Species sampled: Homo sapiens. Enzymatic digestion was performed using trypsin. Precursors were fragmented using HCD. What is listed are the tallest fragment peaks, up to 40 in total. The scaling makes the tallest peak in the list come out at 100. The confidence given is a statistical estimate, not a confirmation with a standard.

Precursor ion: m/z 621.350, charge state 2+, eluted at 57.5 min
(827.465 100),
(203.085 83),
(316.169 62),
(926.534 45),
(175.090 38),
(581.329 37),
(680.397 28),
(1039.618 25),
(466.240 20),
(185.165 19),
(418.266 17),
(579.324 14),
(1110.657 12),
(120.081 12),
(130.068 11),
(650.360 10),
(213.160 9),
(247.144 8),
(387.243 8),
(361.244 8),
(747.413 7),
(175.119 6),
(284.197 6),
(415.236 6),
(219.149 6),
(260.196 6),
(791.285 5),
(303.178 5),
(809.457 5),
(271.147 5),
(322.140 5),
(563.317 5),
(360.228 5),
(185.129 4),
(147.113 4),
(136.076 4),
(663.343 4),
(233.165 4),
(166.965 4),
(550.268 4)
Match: MALVFVYGTLK, probability 0.99
Formula: C60H96N12O14S; Observed mass: 1240.685 Da; Residues the ladder does not order: none
Peak assignments:
(827.465 100) (y7+),
(203.085 83) (b2+),
(316.169 62) (b3+),
(926.534 45) (y8+),
(175.090 38) (a2+),
(581.329 37) (y5+),
(680.397 28) (y6+),
(1039.618 25) (y9+),
(466.240 20) (unknown),
(185.165 19) (int LV-CO),
(418.266 17) (y4+),
(579.324 14) (unknown),
(1110.657 12) (y10+),
(120.081 12) (Imm-F),
(130.068 11) (unknown),
(650.360 10) (unknown),
(213.160 9) (int LV),
(247.144 8) (int VF),
(387.243 8) (a4+),
(361.244 8) (y3+),
(747.413 7) (unknown),
(175.119 6) (unknown),
(284.197 6) (int ALV),
(415.236 6) (b4+),
(219.149 6) (int VF-CO),
(260.196 6) (y2+),
(791.285 5) (unknown),
(303.178 5) (unknown),
(809.457 5) (y7-H2O+),
(271.147 5) (unknown),
(322.140 5) (int YGT),
(563.317 5) (y5-H2O+),
(360.228 5) (int LVF),
(185.129 4) (int AL),
(147.113 4) (y1+),
(136.076 4) (Imm-Y),
(663.343 4) (unknown),
(233.165 4) (unknown),
(166.965 4) (unknown),
(550.268 4) (unknown)